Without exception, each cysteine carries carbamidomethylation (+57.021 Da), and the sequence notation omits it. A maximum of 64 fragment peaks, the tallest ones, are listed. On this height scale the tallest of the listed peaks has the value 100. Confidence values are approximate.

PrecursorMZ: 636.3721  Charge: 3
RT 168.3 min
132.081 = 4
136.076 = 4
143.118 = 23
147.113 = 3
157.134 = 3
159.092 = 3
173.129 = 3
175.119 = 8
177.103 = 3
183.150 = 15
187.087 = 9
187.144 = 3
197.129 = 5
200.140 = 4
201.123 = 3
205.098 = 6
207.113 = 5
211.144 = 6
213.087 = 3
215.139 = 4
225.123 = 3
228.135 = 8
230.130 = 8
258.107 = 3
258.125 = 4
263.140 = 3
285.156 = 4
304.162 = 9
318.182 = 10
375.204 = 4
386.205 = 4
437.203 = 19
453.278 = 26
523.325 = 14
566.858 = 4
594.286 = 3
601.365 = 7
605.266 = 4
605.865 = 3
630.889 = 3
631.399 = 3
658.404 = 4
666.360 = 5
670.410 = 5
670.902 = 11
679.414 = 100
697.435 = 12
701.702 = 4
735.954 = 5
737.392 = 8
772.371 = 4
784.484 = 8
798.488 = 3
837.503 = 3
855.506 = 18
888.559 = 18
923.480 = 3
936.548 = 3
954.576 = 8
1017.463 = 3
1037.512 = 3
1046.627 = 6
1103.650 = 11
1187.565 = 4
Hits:
* (pyro)-QLDPLPQLQPLRPRPR | high, 90%
Modified residues: cyclisation to pyroglutamate on the N-terminus; Intensity explained: 36%; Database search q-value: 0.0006; Observed mass: 1906.094 Da
Fragment matches: {"679.414": "y11++", "437.203": "b4", "523.325": "y13+++", "670.902": "y11-NH3++", "784.484": "y13++", "175.119": "y1", "197.129": "a2", "207.113": "b2-H2O", "735.954": "y12++", "566.858": "y9++", "630.889": "y10++", "225.123": "b2"}
Another precursor seems to contribute: GFIVGTPLALQR, charge 2, m/z 636.38; its peaks: b2 205.098, b3 318.182, y6 697.435, y7 798.488, y8 855.506, y9 954.576

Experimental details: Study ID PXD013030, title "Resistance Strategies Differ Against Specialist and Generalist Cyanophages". Experimental condition: organism: Synechococcus; treatment: cyanophage infection. Cleavage enzyme: trypsin. The peptide ions were fragmented by HCD; the mass spectrometer was Q Exactive.